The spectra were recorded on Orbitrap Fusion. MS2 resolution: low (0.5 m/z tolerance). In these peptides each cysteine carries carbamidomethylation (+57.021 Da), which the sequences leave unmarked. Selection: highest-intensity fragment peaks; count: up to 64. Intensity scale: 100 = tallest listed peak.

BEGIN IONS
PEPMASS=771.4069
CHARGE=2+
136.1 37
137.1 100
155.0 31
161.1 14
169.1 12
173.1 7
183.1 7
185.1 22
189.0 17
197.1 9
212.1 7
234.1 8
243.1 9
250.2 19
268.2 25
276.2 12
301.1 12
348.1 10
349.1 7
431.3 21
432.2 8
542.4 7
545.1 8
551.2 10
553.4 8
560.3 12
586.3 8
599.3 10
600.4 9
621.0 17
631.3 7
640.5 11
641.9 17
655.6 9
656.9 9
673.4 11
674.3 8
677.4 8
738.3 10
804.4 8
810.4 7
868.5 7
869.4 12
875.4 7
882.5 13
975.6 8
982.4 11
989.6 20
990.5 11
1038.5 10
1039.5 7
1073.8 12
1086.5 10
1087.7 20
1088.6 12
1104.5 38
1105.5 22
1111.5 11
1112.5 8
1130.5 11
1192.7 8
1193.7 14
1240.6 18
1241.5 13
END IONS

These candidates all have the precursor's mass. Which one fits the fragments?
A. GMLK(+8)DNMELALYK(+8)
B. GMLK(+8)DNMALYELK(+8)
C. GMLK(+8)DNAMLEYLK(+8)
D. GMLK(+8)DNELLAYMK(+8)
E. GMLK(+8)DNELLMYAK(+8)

C
The matched b and y ions number 11 for A, 14 for B, 18 for C, 9 for D and 9 for E.

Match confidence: 0.99
Peak assignments: 136.1 -> immonium Y; 137.1 -> y1-H2O; 155.0 -> y1; 161.1 -> a2; 189.0 -> b2; 250.2 -> y2-H2O; 268.2 -> y2; 431.3 -> y3; 432.2 -> y3 13C; 542.4 -> y4-H2O; 553.4 -> b5; 560.3 -> y4; 621.0 -> y10(2+); 673.4 -> y5; 677.4 -> y11(2+); 738.3 -> b7; 804.4 -> y6; 869.4 -> b8; 875.4 -> y7; 982.4 -> b9; 989.6 -> y8; 990.5 -> y8 13C; 1086.5 -> y9-H2O; 1104.5 -> y9; 1105.5 -> y9 13C; 1111.5 -> b10; 1112.5 -> b10 13C; 1240.6 -> y10; 1241.5 -> y10 13C